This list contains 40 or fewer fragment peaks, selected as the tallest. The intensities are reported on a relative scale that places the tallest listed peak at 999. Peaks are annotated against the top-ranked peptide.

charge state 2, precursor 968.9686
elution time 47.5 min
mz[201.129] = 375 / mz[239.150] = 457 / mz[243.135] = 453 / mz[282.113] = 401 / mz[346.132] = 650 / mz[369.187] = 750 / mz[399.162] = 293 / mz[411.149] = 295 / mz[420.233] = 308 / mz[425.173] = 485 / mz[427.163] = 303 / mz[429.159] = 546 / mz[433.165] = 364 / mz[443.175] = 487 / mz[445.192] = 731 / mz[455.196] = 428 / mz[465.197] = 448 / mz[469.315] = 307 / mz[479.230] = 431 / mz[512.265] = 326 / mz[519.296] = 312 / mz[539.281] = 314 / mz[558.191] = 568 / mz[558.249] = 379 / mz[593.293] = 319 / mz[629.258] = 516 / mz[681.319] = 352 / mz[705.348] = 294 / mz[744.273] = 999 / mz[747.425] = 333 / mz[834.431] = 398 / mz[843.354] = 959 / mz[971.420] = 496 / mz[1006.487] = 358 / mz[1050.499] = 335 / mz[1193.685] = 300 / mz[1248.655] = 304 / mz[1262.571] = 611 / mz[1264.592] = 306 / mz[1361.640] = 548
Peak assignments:
243.135 y2-H2O
282.113 b3-H2O
411.149 b4-H2O
429.159 b4
443.175 internal PSEE
445.192 internal SDLE
465.197 internal YVSD
519.296 internal VQKY
539.281 y9-NH3 2+
629.258 internal PSEEW
681.319 b11 2+
744.273 b6
843.354 b7
971.420 b8
1262.571 b10
1361.640 b11
Proposed sequence: DPSEEWVQKYVSDLEL
Match confidence: 90%
Alternatives: none in contention
Mods: none
Elemental formula: C87H129N19O31
Monoisotopic mass: 1935.9102 Da
Matched intensity: 47%
Observed mass: 1935.923 Da

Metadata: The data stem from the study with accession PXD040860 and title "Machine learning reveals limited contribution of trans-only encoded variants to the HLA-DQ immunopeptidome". Sampled organism(s): Homo sapiens. The sample: run type: fraction series; strain: IHW09063; material: HLA-homozygous B lymphoblastoid cells; medium: RPMI with 15% fetal bovine serum and sodium pyruvate; extract: HLA-DQ-bound peptides (SPVL3 antibody affinity eluate); fraction: RP-HPLC fraction 26. The workflow contained no protease digestion step. MS used: TripleTOF 5600.